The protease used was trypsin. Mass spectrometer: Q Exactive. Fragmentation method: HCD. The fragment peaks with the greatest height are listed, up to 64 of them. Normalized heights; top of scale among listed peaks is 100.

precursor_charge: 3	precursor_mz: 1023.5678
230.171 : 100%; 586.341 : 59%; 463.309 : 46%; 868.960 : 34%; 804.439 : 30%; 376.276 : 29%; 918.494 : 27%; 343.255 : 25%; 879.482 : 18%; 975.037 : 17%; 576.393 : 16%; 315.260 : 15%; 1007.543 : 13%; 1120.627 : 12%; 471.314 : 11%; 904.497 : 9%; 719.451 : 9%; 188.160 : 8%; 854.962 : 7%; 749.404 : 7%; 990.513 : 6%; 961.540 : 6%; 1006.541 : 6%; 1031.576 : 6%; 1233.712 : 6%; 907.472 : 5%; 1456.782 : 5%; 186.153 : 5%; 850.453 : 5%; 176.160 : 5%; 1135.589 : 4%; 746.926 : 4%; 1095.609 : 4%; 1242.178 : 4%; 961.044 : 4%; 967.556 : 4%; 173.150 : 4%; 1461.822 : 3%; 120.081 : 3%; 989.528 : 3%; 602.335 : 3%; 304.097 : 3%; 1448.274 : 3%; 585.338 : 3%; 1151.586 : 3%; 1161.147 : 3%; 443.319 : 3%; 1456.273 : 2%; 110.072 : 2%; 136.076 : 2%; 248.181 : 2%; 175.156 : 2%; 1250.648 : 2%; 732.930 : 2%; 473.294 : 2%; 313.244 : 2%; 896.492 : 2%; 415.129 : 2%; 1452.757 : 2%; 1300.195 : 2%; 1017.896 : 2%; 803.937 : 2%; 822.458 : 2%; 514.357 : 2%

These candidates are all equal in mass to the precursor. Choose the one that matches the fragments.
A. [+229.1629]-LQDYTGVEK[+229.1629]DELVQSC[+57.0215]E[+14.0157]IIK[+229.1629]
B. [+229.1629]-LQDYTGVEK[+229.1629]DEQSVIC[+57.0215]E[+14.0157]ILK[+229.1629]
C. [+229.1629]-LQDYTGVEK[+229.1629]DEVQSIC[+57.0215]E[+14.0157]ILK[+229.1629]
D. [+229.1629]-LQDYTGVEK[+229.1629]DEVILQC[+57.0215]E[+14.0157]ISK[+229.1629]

Option D: [+229.1629]-LQDYTGVEK[+229.1629]DEVILQC[+57.0215]E[+14.0157]ISK[+229.1629]. Count of matched b and y ions: 17 for A, 15 for B, 17 for C and 26 for D.

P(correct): 0.90
Peak assignments: 136.076 = immonium Y, 230.171 = cleaved tag, 304.097 = int. C[+57.0215]E[+14.0157], 315.260 = a1, 343.255 = b1, 376.276 = y1, 443.319 = a2, 463.309 = y2, 471.314 = b2, 473.294 = int. K[+229.1629]D, 576.393 = y3, 586.341 = b3, 602.335 = int. EK[+229.1629]D, 719.451 = y4, 746.926 = b9++, 749.404 = b4, 804.439 = b10++, 822.458 = a5, 850.453 = b5, 868.960 = b11++, 879.482 = y5, 907.472 = b6, 918.494 = b12++, 967.556 = y12++, 975.037 = b13++, 990.513 = y6-NH3, 1006.541 = b7, 1007.543 = y6, 1017.896 = parent-NH3+++, 1031.576 = b14++, 1095.609 = b15++, 1120.627 = y7, 1135.589 = b8, 1233.712 = y8, 1242.178 = y17++, 1461.822 = y10